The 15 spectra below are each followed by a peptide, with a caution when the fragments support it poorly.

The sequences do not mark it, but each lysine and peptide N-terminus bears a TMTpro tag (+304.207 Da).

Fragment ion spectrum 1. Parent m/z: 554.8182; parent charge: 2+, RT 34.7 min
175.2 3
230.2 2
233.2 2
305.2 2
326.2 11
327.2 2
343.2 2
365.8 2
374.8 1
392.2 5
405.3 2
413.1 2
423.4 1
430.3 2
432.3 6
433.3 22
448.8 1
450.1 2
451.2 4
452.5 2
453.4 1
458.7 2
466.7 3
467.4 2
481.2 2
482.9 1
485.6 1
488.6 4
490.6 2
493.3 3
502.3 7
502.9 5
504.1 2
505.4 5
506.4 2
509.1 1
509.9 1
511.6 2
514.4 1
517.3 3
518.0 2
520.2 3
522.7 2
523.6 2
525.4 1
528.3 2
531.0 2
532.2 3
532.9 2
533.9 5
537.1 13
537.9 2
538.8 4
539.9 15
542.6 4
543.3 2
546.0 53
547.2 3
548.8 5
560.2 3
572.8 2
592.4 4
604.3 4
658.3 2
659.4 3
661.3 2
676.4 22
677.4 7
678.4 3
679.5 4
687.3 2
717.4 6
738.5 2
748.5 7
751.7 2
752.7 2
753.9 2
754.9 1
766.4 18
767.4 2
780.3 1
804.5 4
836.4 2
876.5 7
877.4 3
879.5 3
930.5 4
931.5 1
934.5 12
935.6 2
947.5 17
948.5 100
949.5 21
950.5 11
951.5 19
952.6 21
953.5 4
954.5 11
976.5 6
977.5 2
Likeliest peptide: SLSSSPAR
Estimated confidence: 0.80
Alternative assignments: anything else (prob. 0.20)
Fragment assignments: {"parent-H2O++": 546.0, "b5": 766.4, "b7": 934.5, "y3-NH3": 326.2, "b5-H2O": 748.5, "y7": 717.4, "b2": 505.4, "b1": 392.2, "y6": 604.3, "b4": 679.5, "b3": 592.4, "y5": 517.3, "y1": 175.2, "y3": 343.2, "b2 13C": 506.4, "b7 13C": 935.6, "b5 13C": 767.4}

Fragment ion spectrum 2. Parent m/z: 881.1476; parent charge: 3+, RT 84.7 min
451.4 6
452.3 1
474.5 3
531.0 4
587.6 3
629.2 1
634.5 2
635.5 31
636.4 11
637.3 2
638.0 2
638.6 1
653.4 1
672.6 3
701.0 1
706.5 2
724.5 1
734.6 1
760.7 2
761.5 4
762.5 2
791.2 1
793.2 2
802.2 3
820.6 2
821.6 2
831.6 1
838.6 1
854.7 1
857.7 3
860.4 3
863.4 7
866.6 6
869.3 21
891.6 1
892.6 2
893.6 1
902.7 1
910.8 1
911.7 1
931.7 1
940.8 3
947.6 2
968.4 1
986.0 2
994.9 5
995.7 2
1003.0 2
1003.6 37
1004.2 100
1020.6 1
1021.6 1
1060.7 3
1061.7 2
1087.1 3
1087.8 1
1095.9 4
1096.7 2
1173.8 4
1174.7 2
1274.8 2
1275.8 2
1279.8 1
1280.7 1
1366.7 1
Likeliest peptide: unassigned

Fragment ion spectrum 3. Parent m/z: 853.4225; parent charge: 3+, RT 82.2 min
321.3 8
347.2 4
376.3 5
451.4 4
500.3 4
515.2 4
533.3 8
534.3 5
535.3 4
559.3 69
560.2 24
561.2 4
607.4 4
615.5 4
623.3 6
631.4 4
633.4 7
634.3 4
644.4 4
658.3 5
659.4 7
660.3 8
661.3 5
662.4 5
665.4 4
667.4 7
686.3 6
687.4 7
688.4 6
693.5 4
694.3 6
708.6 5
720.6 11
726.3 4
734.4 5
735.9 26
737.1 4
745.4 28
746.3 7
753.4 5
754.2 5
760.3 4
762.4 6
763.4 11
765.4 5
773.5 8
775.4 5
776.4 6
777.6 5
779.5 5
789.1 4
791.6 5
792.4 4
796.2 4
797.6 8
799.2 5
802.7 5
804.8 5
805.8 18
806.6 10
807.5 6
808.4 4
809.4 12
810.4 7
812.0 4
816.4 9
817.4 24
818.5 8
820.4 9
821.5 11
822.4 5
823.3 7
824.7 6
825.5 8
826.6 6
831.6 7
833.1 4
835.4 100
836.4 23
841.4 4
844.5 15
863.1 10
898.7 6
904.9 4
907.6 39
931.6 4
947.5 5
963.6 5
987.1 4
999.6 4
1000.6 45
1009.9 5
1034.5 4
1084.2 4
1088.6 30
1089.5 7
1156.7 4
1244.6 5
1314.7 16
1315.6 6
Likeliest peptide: APEIEDEPEPLSMAWPDTAR
Estimated confidence: 0.98
Mods: only the fixed ones | Explained intensity: 39% | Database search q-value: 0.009
Fragment assignments: {"y5": 559.3, "b15++": 1000.6, "b14++": 907.6, "b7": 1088.6, "y6": 745.4, "y13++": 735.9, "y5 13C": 560.2, "b9": 1314.7, "b5": 844.5, "b11++": 763.4, "b13-H2O++": 863.1, "y7": 816.4, "y6 13C": 746.3, "b7 13C": 1089.5, "b9 13C": 1315.6, "y11": 1244.6, "y8": 947.5, "b1": 376.3, "y9": 1034.5, "y3": 347.2}

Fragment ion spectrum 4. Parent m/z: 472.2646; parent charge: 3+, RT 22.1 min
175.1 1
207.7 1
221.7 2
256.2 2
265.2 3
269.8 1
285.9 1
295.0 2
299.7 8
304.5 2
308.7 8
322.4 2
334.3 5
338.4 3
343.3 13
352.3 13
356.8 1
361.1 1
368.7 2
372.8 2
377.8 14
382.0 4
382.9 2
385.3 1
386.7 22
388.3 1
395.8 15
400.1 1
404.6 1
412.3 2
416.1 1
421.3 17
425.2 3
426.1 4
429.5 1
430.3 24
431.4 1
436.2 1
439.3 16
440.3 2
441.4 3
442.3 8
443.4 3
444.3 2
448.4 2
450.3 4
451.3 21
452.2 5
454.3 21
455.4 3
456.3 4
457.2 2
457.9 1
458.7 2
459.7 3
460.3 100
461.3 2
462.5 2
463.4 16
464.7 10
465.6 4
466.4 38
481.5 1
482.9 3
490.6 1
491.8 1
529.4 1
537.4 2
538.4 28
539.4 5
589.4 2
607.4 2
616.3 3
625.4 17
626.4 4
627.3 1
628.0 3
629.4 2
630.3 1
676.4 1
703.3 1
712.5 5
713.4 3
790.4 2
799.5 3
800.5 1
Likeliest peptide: HSSSSSSK
Estimated confidence: 0.90
Mods: only the fixed ones | Explained intensity: 47% | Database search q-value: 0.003
Fragment assignments: {"parent-H2O+++": 466.4, "y2": 538.4, "b6-H2O++": 430.3, "b5-H2O++": 386.7, "y1": 451.3, "y3": 625.4, "b6++": 439.3, "b5++": 395.8, "b4-H2O++": 343.3, "b4++": 352.3, "b3++": 308.7, "b1": 442.3, "y4": 712.5, "y1 13C": 452.2, "y2 13C": 539.4, "y3 13C": 626.4, "b7++": 482.9, "y5": 799.5, "b2++": 265.2, "y4 13C": 713.4, "b3": 616.3, "b1 13C": 443.4, "y5 13C": 800.5}

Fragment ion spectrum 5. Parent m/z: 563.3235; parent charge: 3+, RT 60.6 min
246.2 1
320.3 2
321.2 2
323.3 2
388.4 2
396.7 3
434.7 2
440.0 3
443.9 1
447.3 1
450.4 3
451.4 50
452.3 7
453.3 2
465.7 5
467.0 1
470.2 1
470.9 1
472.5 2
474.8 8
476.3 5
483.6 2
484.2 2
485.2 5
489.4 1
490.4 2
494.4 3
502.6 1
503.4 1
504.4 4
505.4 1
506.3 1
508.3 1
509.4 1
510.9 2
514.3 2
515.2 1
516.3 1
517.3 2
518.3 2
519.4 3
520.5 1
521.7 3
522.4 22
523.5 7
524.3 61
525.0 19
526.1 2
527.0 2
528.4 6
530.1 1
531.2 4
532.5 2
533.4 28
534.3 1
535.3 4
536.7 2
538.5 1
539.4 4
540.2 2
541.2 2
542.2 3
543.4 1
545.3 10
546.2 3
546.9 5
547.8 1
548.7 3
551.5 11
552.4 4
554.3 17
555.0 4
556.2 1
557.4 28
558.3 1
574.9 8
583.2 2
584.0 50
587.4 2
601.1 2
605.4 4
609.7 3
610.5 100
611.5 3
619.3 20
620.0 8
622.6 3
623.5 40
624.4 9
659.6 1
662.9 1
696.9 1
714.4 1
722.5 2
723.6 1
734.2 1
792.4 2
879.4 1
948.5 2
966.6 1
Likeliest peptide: GAEVMSSVTAK
Estimated confidence: 0.95
Mods: only the fixed ones | Explained intensity: 66% | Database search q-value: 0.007 | Source protein: Microtubule-associated protein futsch (futsch, Q9W596)
Fragment assignments: {"b10-H2O++": 610.5, "b8-H2O++": 524.3, "b9++": 584.0, "y1": 451.4, "y3": 623.5, "b8++": 533.4, "parent-H2O+++": 557.4, "y2": 522.4, "b10++": 619.3, "b3-NH3": 545.3, "y3 13C": 624.4, "b9-H2O++": 574.9, "y2 13C": 523.5, "y1 13C": 452.3, "y3-H2O": 605.4, "y2-H2O": 504.4, "b3-NH3 13C": 546.2, "y2-H2O 13C": 505.4}

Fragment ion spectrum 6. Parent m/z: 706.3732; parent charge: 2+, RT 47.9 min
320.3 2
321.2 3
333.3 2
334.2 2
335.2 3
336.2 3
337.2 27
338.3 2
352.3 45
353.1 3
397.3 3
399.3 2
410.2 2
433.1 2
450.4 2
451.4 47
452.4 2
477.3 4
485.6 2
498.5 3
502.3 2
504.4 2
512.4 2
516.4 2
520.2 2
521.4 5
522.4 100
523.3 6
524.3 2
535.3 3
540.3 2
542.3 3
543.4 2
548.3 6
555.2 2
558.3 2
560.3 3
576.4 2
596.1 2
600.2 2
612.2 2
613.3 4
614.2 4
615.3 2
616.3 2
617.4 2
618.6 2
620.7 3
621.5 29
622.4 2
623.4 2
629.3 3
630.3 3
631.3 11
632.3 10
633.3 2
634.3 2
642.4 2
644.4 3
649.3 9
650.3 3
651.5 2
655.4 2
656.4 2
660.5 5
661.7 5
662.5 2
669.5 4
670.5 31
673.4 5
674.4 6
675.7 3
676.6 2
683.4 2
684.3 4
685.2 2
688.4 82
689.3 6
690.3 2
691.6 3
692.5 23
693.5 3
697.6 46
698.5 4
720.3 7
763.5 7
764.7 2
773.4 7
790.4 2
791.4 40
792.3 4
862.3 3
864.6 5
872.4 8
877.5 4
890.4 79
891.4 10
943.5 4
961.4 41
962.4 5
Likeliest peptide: unknown

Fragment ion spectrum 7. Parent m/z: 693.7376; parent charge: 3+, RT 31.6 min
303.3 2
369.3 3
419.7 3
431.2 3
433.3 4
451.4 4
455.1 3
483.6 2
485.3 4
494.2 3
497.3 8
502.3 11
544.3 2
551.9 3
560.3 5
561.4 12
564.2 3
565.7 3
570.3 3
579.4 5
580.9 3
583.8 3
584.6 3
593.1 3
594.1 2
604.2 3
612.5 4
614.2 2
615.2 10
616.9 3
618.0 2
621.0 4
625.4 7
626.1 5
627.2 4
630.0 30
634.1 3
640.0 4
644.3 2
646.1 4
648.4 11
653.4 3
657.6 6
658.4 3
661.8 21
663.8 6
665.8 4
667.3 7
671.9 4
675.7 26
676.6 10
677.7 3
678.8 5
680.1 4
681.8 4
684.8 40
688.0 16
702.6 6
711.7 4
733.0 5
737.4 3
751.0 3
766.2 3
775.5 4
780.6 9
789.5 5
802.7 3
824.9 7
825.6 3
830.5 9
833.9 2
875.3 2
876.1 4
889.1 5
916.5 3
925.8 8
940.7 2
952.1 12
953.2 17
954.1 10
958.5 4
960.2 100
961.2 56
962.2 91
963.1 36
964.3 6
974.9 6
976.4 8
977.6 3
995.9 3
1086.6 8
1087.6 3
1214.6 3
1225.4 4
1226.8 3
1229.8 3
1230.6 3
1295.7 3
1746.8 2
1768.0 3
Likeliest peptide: KQQQQQSLAQQR
Estimated confidence: 0.99
Mods: only the fixed ones | Explained intensity: 16% | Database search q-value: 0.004 | Source protein: Latrophilin Cirl (Cirl, A1Z7G7)
Fragment assignments: {"b11++": 953.2, "parent-H2O+++": 688.0, "b4++": 561.4, "y4": 502.3, "y5": 615.2, "y7": 830.5, "b8-H2O++": 780.6, "y9": 1086.6, "y6": 702.6, "b7++": 733.0, "b8++": 789.5, "b10++": 889.1, "y11++": 671.9, "y4-NH3": 485.3, "y8": 958.5, "y3": 431.2, "y10": 1214.6, "b1": 737.4, "y9 13C": 1087.6, "y2": 303.3}

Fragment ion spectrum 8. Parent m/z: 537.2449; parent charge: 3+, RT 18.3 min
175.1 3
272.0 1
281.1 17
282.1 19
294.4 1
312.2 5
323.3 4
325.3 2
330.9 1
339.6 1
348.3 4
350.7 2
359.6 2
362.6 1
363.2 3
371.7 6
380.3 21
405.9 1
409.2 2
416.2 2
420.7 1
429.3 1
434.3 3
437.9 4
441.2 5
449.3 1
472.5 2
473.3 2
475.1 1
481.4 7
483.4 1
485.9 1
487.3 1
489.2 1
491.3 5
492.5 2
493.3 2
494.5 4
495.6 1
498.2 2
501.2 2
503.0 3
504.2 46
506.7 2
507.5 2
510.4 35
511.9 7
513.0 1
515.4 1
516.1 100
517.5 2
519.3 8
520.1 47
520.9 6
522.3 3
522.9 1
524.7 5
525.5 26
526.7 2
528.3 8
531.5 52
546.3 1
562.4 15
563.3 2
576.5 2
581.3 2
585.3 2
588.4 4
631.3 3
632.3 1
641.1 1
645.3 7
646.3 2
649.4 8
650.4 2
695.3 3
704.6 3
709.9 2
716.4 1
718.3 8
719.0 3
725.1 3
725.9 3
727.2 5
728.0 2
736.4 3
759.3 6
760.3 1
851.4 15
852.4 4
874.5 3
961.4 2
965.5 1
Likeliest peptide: EGASSDNGM(ox)EHR
Estimated confidence: 0.99
Mods: oxidation on M9 | Explained intensity: 31% | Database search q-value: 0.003 | Source protein: Something that sticks like glue, isoform A (snama, Q9XZ21)
Fragment assignments: {"parent-H2O+++": 531.5, "y6++": 380.3, "b6": 851.4, "b3": 562.4, "b4": 649.4, "y5": 645.3, "y8++": 481.4, "b8++": 511.9, "y6": 759.3, "y9++": 524.7, "y2": 312.2, "b2": 491.3, "y3": 441.2, "y4": 588.4, "b6 13C": 852.4, "y7++": 437.9, "b1": 434.3, "b5": 736.4, "b4-H2O": 631.3, "y1": 175.1, "y7": 874.5, "b3 13C": 563.3, "y5 13C": 646.3, "b4 13C": 650.4, "y6 13C": 760.3, "b4-H2O 13C": 632.3}

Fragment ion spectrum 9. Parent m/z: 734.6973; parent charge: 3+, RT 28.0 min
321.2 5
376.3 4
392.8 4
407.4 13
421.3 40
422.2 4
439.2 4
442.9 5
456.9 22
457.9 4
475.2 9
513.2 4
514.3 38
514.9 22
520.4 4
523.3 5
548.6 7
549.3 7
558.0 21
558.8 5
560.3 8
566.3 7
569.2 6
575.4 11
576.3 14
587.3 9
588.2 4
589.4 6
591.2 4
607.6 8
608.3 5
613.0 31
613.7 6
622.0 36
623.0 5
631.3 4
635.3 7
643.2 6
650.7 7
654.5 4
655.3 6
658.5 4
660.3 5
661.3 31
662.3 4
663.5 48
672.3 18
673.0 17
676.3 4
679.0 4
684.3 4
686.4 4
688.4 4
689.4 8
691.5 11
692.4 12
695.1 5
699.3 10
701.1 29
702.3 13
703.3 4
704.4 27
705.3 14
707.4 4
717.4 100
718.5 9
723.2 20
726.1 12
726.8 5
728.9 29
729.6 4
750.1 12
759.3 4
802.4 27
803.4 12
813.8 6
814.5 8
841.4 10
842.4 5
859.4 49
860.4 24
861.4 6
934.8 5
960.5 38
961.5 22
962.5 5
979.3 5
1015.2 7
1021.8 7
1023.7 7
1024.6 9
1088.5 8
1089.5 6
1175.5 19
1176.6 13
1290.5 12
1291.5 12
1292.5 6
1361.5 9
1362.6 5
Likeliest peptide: AAQEHADSQTGPETSAAAR
Estimated confidence: 0.99
Mods: only the fixed ones | Explained intensity: 55% | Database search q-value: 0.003
Fragment assignments: {"y9": 859.4, "b10-H2O++": 663.5, "b5++": 421.3, "y10": 960.5, "b7++": 514.3, "b9++": 622.0, "b9-H2O++": 613.0, "parent-H2O+++": 728.9, "b11++": 701.1, "y8": 802.4, "b4": 704.4, "y9 13C": 860.4, "b6++": 456.9, "y10 13C": 961.5, "b8++": 558.0, "y12": 1175.5, "b10++ or y14-H2O++": 672.3, "y6": 576.3, "y7": 705.3, "y12 13C": 1176.6, "y8 13C": 803.4, "y15++": 750.1, "y13 13C": 1291.5, "y13": 1290.5, "b3": 575.4, "b5": 841.4, "y14": 1361.5, "y5": 475.2, "y11": 1088.5, "y11 13C": 1089.5, "y14 13C": 1362.6, "b5 13C": 842.4, "b4-H2O": 686.4, "b1": 376.3}

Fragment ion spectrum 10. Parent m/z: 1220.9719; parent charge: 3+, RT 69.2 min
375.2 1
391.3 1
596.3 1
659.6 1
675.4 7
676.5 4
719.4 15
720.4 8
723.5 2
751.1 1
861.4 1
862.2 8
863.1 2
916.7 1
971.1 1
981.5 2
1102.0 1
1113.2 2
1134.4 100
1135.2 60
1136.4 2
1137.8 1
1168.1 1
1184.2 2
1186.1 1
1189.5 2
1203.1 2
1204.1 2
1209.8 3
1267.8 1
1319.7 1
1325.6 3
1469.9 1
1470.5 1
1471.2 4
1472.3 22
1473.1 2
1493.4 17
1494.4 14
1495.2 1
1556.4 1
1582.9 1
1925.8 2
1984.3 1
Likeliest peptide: none found

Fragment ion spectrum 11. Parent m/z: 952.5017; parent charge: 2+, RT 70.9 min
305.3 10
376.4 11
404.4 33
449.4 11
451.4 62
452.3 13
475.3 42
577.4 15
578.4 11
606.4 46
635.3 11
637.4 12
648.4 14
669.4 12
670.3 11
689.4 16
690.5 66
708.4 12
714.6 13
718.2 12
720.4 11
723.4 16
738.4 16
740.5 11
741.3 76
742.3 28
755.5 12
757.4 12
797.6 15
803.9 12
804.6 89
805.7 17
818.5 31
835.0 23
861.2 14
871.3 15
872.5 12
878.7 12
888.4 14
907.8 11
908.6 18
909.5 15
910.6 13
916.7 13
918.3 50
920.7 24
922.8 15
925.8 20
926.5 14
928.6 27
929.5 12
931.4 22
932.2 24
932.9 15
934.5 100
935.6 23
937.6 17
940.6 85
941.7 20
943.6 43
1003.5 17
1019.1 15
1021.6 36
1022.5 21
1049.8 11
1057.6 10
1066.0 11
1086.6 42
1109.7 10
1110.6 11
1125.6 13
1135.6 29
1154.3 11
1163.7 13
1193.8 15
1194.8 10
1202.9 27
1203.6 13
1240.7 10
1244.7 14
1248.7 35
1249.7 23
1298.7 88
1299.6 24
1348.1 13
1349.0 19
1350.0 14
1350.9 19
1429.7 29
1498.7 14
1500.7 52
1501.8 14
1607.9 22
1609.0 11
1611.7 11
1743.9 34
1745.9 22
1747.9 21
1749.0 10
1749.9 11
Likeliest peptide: VAMPDNAYSTVYLR
Estimated confidence: 0.85
Alternative assignments: anything else (prob. 0.15)
Mods: only the fixed ones | Explained intensity: 25% | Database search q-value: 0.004 | Source protein: Protein still life, isoform SIF type 1 (sif, P91621)
Fragment assignments: {"y11": 1298.7, "y3 or y7++": 451.4, "y13": 1500.7, "b3": 606.4, "parent-H2O++": 943.6, "y9": 1086.6, "b2": 475.3, "b1": 404.4, "b5": 818.5, "y12": 1429.7, "y11 13C": 1299.6, "b7": 1003.5, "y6": 738.4, "y13 13C": 1501.8, "y6-H2O": 720.4, "a1": 376.4}

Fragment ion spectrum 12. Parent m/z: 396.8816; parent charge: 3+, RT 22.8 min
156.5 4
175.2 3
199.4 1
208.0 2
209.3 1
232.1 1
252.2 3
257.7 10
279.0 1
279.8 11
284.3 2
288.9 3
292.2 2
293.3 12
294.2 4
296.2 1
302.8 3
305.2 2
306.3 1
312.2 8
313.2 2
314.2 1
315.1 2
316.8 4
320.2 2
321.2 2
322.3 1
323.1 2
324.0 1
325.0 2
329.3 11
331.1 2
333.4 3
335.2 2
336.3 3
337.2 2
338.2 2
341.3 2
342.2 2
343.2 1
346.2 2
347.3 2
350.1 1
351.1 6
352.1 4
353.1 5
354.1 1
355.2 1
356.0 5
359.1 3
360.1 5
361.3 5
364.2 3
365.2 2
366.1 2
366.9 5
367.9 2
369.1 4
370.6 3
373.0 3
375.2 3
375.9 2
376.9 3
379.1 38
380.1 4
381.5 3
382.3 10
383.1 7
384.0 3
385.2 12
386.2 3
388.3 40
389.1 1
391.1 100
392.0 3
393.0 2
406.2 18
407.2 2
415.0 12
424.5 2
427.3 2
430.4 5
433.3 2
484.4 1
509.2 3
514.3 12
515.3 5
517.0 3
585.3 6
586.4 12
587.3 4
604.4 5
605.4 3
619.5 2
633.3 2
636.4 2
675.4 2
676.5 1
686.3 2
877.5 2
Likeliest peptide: TPTASDHR
Estimated confidence: 0.95
Mods: only the fixed ones | Explained intensity: 39% | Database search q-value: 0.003 | Source protein: Gamma-aminobutyric acid type B receptor subunit 2 (GABA-B-R2, A0A0B4LHR4)
Fragment assignments: {"parent-H2O+++": 391.1, "b1": 406.2, "y5++": 293.3, "b3-H2O": 586.4, "y4": 514.3, "b4-H2O++": 329.3, "y4++": 257.7, "y2": 312.2, "y5": 585.3, "b3": 604.4, "y4 13C": 515.3, "b3-H2O 13C": 587.3, "y1": 175.2, "b1 13C": 407.2, "y6": 686.3}

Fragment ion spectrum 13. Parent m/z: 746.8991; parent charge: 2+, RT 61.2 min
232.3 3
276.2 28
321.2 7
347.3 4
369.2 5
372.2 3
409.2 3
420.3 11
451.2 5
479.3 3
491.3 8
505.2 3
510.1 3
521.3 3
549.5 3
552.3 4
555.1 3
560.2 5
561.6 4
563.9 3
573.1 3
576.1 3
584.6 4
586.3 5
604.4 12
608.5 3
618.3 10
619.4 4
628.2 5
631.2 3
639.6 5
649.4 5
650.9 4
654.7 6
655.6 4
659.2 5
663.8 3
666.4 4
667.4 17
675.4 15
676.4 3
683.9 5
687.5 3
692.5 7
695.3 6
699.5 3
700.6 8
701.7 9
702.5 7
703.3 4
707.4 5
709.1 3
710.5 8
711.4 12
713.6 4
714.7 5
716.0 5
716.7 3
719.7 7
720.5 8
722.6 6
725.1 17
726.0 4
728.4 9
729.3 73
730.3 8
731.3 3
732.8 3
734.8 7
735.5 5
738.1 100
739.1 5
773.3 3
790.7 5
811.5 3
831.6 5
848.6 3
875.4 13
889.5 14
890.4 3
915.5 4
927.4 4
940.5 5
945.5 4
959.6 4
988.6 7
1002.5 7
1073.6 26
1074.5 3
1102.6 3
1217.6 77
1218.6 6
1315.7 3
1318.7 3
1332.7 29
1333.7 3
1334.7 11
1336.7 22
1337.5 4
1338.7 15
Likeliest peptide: DAIAAELNDTR
Estimated confidence: 0.95
Mods: only the fixed ones | Explained intensity: 42% | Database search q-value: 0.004
Fragment assignments: {"parent-H2O++": 738.1, "b9": 1217.6, "y2": 276.2, "y10": 1073.6, "b4": 675.4, "y8": 889.5, "b6": 875.4, "b3": 604.4, "b1": 420.3, "y5": 618.3, "b5-H2O": 728.4, "b2": 491.3, "y9": 1002.5, "b7": 988.6, "b9 13C": 1218.6, "b3-H2O": 586.3, "y5 13C": 619.4, "y8 13C": 890.4, "b10": 1318.7, "y4": 505.2, "b8": 1102.6, "y10 13C": 1074.5, "b4 13C": 676.4}

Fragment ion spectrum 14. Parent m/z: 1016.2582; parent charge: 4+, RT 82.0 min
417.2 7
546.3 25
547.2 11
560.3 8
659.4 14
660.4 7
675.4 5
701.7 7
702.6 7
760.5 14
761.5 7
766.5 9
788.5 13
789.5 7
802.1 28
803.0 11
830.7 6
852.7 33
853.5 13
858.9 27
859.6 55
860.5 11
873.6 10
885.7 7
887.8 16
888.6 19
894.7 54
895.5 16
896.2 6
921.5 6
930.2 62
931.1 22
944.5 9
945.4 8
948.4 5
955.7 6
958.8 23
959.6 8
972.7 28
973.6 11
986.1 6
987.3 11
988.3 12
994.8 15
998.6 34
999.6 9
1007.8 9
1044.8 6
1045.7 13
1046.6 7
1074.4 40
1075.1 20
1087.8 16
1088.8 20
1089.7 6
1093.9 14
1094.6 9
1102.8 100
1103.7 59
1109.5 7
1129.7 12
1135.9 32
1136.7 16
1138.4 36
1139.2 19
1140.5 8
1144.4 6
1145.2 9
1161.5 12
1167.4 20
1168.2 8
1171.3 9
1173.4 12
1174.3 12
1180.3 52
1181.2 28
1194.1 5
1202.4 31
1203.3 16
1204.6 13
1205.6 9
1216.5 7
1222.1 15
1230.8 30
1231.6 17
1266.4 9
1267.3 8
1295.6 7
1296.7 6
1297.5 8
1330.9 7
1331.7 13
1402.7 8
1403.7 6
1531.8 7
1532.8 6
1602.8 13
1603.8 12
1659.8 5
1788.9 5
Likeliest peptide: QNQLALDDEAEQGAAGGDSIATPTTVDSELTIEELR
Estimated confidence: 0.99
Mods: only the fixed ones | Explained intensity: 54% | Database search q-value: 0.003 | Source protein: Tetratricopeptide repeat protein 1 (Ttc1, Q9VEV3)
Fragment assignments: {"y21++": 1102.8, "b15++": 930.2, "b5": 859.6, "b14++": 894.7, "b21++": 1180.3, "y20++": 1074.4, "y22++": 1138.4, "y15++": 852.7, "b20-H2O++": 1135.9, "y24++": 1202.4, "b22++": 1230.8, "b6": 972.7, "y14++": 802.1, "y4": 546.3, "b7 or b19++": 1087.8, "y5": 659.4, "y6": 760.5, "y19++": 1045.7, "y14": 1602.8, "b9": 1331.7, "b4": 788.5, "y18++": 988.3, "y14 13C": 1603.8, "b6 13C": 973.6, "y4 13C": 547.2, "b5 13C": 860.5, "y7": 873.6, "y25++": 1266.4, "b21-H2O++": 1171.3, "b10": 1402.7, "b4 13C": 789.5, "y3": 417.2, "y6 13C": 761.5, "b11": 1531.8, "y5 13C": 660.4, "y26++": 1330.9, "b10 13C": 1403.7, "b11 13C": 1532.8, "b6-NH3": 955.7, "b18++": 1044.8, "b3": 675.4, "b12": 1659.8}

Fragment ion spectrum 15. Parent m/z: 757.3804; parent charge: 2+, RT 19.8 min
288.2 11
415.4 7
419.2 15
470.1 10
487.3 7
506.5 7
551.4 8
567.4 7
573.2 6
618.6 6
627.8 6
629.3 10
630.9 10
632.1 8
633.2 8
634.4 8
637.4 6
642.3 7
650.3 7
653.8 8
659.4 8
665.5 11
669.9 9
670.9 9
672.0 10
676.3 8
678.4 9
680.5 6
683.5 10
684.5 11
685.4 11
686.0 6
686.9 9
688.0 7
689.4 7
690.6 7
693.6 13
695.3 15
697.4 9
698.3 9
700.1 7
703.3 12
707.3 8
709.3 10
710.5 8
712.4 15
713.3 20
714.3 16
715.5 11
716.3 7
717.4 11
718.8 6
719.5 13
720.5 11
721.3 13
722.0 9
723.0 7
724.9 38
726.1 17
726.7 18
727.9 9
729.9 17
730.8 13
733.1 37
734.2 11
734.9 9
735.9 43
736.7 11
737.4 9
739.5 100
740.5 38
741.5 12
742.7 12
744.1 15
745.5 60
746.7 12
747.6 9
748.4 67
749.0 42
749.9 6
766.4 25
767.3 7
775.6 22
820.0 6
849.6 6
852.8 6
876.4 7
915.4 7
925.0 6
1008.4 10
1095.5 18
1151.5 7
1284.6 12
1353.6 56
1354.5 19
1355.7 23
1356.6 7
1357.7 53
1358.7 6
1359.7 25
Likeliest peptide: NSQGNSATSSTR
Estimated confidence: 0.40
Alternative assignments: anything else (prob. 0.60)
Fragment assignments: {"parent-H2O++": 748.4, "y11": 1095.5, "b1": 419.2, "y7": 709.3, "y10": 1008.4, "y5": 551.4, "b9": 1151.5}

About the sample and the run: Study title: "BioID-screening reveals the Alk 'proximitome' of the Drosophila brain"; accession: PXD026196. The sample is from Drosophila melanogaster. Streptavidin pull-down of biotinylated proteins from larval brains, on-bead LysC/trypsin digestion, TMTpro labelling, high-pH reversed-phase fractionation; nanoLC C18 on Orbitrap Fusion Lumos, data-dependent SPS-MS3 reporter quantitation. Sample details: material: larval brain; extract: streptavidin pull-down of biotinylated proteins. The proteins had been digested by trypsin. Precursors were fragmented using CID; instrument: Orbitrap Fusion Lumos. Fragment m/z values are accurate only to about 0.5.